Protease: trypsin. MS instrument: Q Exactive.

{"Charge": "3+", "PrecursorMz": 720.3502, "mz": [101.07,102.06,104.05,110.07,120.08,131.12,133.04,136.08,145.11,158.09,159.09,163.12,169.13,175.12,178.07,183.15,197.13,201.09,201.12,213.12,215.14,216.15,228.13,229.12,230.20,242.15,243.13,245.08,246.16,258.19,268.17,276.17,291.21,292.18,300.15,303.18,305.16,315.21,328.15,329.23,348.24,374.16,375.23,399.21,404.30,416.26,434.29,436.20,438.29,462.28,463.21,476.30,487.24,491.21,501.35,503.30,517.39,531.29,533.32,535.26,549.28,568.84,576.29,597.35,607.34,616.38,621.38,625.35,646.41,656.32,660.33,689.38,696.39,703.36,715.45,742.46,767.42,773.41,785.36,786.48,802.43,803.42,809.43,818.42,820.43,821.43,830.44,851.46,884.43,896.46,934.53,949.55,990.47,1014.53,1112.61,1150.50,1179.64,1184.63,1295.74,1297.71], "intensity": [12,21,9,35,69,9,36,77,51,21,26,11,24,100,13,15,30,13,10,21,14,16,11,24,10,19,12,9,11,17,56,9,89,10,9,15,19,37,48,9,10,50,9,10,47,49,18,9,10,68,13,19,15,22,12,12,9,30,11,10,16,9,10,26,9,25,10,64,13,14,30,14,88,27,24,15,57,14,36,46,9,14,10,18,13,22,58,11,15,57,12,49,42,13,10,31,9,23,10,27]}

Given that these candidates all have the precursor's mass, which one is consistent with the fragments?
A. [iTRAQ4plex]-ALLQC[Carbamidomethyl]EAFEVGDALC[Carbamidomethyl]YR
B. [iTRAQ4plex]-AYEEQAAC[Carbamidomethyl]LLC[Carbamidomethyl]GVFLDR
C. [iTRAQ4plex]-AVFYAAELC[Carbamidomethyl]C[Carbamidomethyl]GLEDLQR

C. Matching the b and y ions to the spectrum gives 3 for A, 2 for B and 16 for C.

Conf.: high
What each peak is: 175.12 y1 | 696.39 b5 | 136.08 imm. Y | 120.08 imm. F | 462.28 b3 | 625.35 b4 | 830.44 y7 | 767.42 b6 | 896.46 b7 | 145.11 whole tag | 416.26 y3 | 990.47 y8 | 315.21 b2 | 133.04 imm. C(cam) | 1150.50 y9 | 531.29 y4 | 660.33 y5 | 597.35 a4 | 158.09 y1-NH3 | 102.06 imm. E | 434.29 a3 | 216.15 b1 | 303.18 y2 | 773.41 y6 | 101.07 imm. Q | 607.34 b4-H2O | 300.15 internal GLE